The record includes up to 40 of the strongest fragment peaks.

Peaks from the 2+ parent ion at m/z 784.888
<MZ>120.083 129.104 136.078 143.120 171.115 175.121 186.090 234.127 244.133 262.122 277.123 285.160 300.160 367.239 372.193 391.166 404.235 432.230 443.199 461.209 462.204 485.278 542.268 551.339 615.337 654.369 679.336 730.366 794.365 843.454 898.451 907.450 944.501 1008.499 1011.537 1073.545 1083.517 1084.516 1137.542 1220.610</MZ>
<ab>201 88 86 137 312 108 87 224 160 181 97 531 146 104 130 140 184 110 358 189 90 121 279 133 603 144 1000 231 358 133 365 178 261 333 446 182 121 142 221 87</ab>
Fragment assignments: 120.083 (F immonium); 143.120 (a2); 171.115 (b2); 175.121 (y1); 186.090 (AN internal); 234.127 (NF-CO internal); 262.122 (NF internal); 277.123 (FE internal); 285.160 (b3); 391.166 (NFE internal); 404.235 (a4); 432.230 (b4); 462.204 (ANFE internal); 615.337 (y5-CH4SO); 679.336 (y5); 730.366 (y6-CH4SO); 794.365 (y6); 843.454 (y7-CH4SO); 907.450 (y7); 944.501 (y8-CH4SO); 1008.499 (y8); 1073.545 (y9-CH4SO); 1137.542 (y9); 1220.610 (y10-CH4SO)
Interpretation: VANFETLDPLM(+15.99)M(+15.99)R (very strong, 99%)
Molecular formula: C67H109N17O22S2; Calculated mass: 1567.7375 Da; Matched intensity: 67%; Bonds covered: 8 of 12; Stretches of unproven order: V1-A2, P9-M12

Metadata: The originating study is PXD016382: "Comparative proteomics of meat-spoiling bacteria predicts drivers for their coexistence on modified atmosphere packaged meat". Conditions of this sample: material: bacterial cells; medium: meat simulation medium; time: exponential growth phase. Proteolytic enzyme: trypsin. Instrument used: Q Exactive HF-X. Fragmentation used: HCD.